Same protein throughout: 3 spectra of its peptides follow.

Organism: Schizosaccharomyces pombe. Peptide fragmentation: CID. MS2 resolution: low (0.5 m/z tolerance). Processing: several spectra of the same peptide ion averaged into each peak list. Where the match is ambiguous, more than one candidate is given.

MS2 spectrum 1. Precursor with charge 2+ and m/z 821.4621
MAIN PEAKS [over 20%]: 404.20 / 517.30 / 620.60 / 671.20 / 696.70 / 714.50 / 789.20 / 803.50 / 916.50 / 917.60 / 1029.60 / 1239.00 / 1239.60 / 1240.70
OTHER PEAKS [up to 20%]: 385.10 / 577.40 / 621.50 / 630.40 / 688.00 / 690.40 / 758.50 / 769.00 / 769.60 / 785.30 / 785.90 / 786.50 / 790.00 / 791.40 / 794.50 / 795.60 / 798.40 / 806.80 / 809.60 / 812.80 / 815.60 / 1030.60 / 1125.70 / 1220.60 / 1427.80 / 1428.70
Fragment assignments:
404.20	y3
517.30	y4
620.60	y11++
630.40	y5
671.20	y12++
714.50	y13++
758.50	y6
798.40	y7-NH3
809.60	b8-H2O
812.80	prec-H2O++
815.60	y7
916.50	y8
917.60	y8 13C
1029.60	y9
1030.60	y9 13C
1125.70	b11
1239.60	y11
1240.70	y11 13C
1427.80	y13
1428.70	y13 13C
Top candidate: TISTPIITGQLINDR
Certainty: very high, 99%
Lower-ranked matches: none

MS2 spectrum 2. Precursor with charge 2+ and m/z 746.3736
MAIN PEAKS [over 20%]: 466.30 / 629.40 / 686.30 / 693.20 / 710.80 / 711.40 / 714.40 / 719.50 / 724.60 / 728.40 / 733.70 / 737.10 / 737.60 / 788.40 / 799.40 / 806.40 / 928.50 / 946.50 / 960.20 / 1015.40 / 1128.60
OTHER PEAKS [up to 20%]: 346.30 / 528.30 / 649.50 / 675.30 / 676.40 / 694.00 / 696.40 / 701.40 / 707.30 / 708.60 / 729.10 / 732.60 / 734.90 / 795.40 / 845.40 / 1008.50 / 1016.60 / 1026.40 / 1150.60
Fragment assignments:
346.30	b3-H2O
466.30	y4
629.40	y5
675.30	b6-H2O
686.30	y6
693.20	b6
737.10	prec-H2O++
788.40	b7-H2O
799.40	y7
806.40	b7
845.40	b8-H2O
928.50	y8
1008.50	b9-H2O
1015.40	y9
1016.60	y9 13C
1026.40	b9
1128.60	y10
Top candidate: YSIISEIGYTM[+15.9949]AK
Certainty: very high, 99%
Lower-ranked matches: none

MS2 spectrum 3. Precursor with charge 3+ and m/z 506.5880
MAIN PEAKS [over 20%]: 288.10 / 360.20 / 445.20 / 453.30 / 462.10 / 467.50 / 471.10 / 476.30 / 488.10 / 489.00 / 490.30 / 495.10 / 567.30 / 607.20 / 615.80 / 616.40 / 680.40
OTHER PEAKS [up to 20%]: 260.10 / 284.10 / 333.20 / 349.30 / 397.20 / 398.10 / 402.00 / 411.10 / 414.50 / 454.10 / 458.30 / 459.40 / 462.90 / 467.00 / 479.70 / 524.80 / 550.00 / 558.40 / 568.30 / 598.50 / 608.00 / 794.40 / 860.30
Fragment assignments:
260.10	a2
288.10	b2
453.30	y3
454.10	y3 13C
476.30	b8++
567.30	y4
568.30	y4 13C
615.80	y10++
680.40	y5
794.40	y6
Top candidate: TWIHSVNLNYDR
Certainty: very high, 99%
Lower-ranked matches: none

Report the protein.
DNA-directed RNA polymerase III subunit rpc1 (rpc1, O94666).

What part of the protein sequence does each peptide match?
TWIHSVNLNYDR (918-929), TISTPIITGQLINDR (1092-1106), YSIISEIGYTMAK (1279-1291).

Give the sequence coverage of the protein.
Covered: 40 of 1405 residues = 3%.